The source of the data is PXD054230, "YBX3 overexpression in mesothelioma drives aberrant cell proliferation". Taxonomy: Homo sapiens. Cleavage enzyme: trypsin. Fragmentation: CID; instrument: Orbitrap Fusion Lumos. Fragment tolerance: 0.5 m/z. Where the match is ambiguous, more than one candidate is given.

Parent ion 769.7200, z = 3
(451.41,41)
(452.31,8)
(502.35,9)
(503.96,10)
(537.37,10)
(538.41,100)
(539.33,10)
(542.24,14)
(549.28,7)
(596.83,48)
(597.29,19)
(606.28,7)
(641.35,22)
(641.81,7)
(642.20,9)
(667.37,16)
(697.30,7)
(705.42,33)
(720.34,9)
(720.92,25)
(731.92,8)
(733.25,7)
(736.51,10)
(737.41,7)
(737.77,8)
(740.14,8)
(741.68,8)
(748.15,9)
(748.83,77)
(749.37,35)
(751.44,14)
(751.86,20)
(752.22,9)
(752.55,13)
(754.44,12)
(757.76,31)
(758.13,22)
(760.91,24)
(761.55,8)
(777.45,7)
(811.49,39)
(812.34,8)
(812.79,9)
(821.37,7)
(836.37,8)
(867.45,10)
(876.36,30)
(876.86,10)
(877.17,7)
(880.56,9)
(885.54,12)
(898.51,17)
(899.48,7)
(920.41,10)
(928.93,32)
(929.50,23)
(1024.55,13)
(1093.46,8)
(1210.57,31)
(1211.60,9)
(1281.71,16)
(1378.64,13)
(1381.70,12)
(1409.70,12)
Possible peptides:
1. (+304.21)-SNNSETSSVAQSGSESK(+304.21) (confidence 99%)
Mods: a TMTpro tag on the N-terminus and a TMTpro tag on K17
Theoretical neutral mass: 2306.1483 Da
Precursor mass error: -4.4 ppm
Cleavages seen: 10 of 16
Order not shown by the fragments: S1-E5, T6-S7, S8-V9
Ions assigned:
(451.41,41) y1
(452.31,8) y1 13C
(502.35,9) ?
(503.96,10) ?
(537.37,10) ?
(538.41,100) y2
(539.33,10) y2 13C
(542.24,14) ?
(549.28,7) y8^2
(596.83,48) b9-H2O^2
(597.29,19) ?
(606.28,7) ?
(641.35,22) b10^2
(641.81,7) ?
(642.20,9) ?
(667.37,16) y3
(697.30,7) ?
(705.42,33) b11^2
(720.34,9) ?
(720.92,25) ?
(731.92,8) ?
(733.25,7) ?
(736.51,10) y12^2 or y4-H2O
(737.41,7) ?
(737.77,8) ?
(740.14,8) b12-H2O^2
(741.68,8) ?
(748.15,9) ?
(748.83,77) b12^2
(749.37,35) ?
(751.44,14) ?
(751.86,20) ?
(752.22,9) ?
(752.55,13) ?
(754.44,12) y4
(757.76,31) ?
(758.13,22) ?
(760.91,24) ?
(761.55,8) ?
(777.45,7) b13^2
(811.49,39) y5
(812.34,8) y5 13C
(812.79,9) ?
(821.37,7) ?
(836.37,8) b5
(867.45,10) ?
(876.36,30) ?
(876.86,10) ?
(877.17,7) ?
(880.56,9) y6-H2O
(885.54,12) b15^2
(898.51,17) y6
(899.48,7) y6 13C
(920.41,10) ?
(928.93,32) b16^2
(929.50,23) ?
(1024.55,13) b7
(1093.46,8) b8-H2O
(1210.57,31) b9
(1211.60,9) b9 13C
(1281.71,16) b10
(1378.64,13) ?
(1381.70,12) ?
(1409.70,12) b11